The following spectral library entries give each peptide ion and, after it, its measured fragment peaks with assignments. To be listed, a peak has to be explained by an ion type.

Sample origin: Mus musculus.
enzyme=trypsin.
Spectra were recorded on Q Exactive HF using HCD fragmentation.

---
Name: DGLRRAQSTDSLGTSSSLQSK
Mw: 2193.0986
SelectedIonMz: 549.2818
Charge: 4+
mz_array: [129.102,130.087,143.118,147.113,171.113,200.103,234.145,344.196,345.176,362.202,438.726,475.289,493.264,544.783,545.033,562.320,585.287,594.292,641.834,649.350,650.834,679.344,720.864,729.865,736.384,764.386,837.434,876.441,894.461]
intensity_array: [22,12,7,16,7,8,20,7,10,14,11,14,14,7,7,32,23,100,6,40,39,61,18,9,28,7,6,10,7]
ann: ["y1-H2O","y1-NH3","int. GL-CO","y1","int. GL","int. AQ","y2","y3-H2O","y3-NH3","y3","y9-H2O^2","y4","b9^2","prec-H2O^4","prec-NH3^4","y5","b11-H2O^2","b11^2","b12-H2O^2","y6","b12^2","b13^2","b14-H2O^2","b14^2","y7","b15-H2O^2","y8","y9-H2O","y9"]
Estimated probability: 0.99

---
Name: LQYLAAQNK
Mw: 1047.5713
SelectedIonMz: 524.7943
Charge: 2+
mz_array: [101.072,129.102,130.086,136.076,147.113,214.155,225.124,242.150,261.156,371.204,372.188,405.214,460.254,531.289,644.376,807.434,918.469]
intensity_array: [27,100,56,45,70,21,35,78,20,20,12,18,31,57,33,85,13]
ann: ["immonium Q","y1-H2O","y1-NH3","immonium Y","y1","a2","b2-NH3","b2","y2","y3-H2O","y3-NH3","b3","y4","y5","y6","y7","y8-NH3"]
Estimated probability: 0.99

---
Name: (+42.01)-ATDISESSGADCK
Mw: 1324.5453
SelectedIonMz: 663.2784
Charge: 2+
mz_array: [114.055,129.102,130.086,147.113,189.087,197.092,199.071,201.124,215.103,217.082,250.123,312.119,330.129,365.148,415.220,436.190,443.215,493.208,512.239,580.239,667.269,778.299,796.313,865.338,883.345,996.432,1111.454]
intensity_array: [16,22,11,22,5,18,12,12,9,35,22,70,49,15,14,6,12,17,4,18,40,7,22,11,100,18,9]
ann: ["b1","y1-H2O","y1-NH3","y1","int. TD-CO","b2-H2O","int. TD-H2O","int. IS","b2","int. TD","y2","b3-H2O","b3","y3","a4","y4","b4","y5","b5-H2O","y6","y7","y8-H2O","y8","y9-H2O","y9","y10","y11"]
Estimated probability: 0.99